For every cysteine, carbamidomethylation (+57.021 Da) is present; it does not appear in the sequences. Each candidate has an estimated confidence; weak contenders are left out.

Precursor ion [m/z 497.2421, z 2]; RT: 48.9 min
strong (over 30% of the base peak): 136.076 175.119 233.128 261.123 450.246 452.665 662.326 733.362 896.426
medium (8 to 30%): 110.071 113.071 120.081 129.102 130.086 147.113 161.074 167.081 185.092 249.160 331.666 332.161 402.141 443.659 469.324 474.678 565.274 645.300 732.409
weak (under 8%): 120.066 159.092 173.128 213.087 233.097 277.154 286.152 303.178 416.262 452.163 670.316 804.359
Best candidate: PYAPDFQR 99%
Mods: none | Elemental formula: C46H64N12O13 | Mass error: -1.9 ppm | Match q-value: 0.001 | Measured neutral mass: 992.470 Da | Order not shown by the fragments: none
Peak assignments: 175.12 -> y1+ +R | 303.18 -> y2+ +Q | 450.25 -> y3+ +F | 565.27 -> y4+ +D | 662.33 -> y5+ +P | 331.67 -> y5++ | 733.36 -> y6+ +A | 896.43 -> y7+ +Y | 261.12 -> b2+ +PY | 332.16 -> b3+ +A | 286.15 -> y2-NH3+ | 645.30 -> y5-NH3+ | 233.13 -> a2+ | 185.09 -> PD-CO internal | 213.09 -> PD internal | 120.08 -> immonium F | 136.08 -> immonium Y

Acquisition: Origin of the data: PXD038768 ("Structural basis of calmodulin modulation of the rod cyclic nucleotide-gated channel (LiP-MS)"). The sample is from Bos taurus. Recorded for this sample: material: rod outer segment membranes. For digestion, trypsin was used. Which instrument and fragmentation? Orbitrap Exploris 480 and HCD.